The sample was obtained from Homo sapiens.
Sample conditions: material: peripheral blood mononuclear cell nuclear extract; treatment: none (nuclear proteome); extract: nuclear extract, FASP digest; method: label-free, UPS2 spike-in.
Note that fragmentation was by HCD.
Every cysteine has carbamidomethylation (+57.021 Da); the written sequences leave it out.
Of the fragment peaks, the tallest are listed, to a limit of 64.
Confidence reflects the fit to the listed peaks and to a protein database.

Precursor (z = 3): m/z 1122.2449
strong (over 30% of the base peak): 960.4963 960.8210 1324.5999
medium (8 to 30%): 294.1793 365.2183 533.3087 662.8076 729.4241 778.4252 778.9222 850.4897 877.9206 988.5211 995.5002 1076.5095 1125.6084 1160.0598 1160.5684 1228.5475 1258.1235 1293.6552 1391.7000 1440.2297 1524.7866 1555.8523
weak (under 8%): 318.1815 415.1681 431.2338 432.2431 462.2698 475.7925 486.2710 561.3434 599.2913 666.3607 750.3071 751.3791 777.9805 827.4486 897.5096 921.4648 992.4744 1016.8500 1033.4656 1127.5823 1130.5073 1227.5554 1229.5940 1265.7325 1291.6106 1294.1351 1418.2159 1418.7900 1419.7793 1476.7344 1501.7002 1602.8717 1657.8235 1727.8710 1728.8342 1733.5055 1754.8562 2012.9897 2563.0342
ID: AFVPAPPVAPVPAPAPMPPVHPPPPMEDEPTSK (90%)
Error: +2.8 ppm; Share of listed intensity explained: 39%; Bonds covered: 12 of 32; Neutral mass: 3363.713 Da; Order taken from the database: A1-V3, P4-A5, P7-V8, P10-V11, P12-M17, P18-H21, P25-E29, P30-K33
Labelled peaks: 432.2431 -> y4; 1033.4656 -> y9; 1130.5073 -> y10; 1227.5554 -> y11; 1324.5999 -> y12; 662.8076 -> y12(2+); 1754.8562 -> y16; 877.9206 -> y16(2+); 1160.0598 -> y22(2+); 1258.1235 -> y24(2+); 1293.6552 -> y25(2+); 1391.7000 -> y27(2+); 1440.2297 -> y28(2+); 318.1815 -> b3; 486.2710 -> b5; 850.4897 -> b9; 294.1793 -> int. PPV; 365.2183 -> int. VPAP; 462.2698 -> int. PAPPV; 533.3087 -> int. PAPPVA; 561.3434 -> int. PPVAPV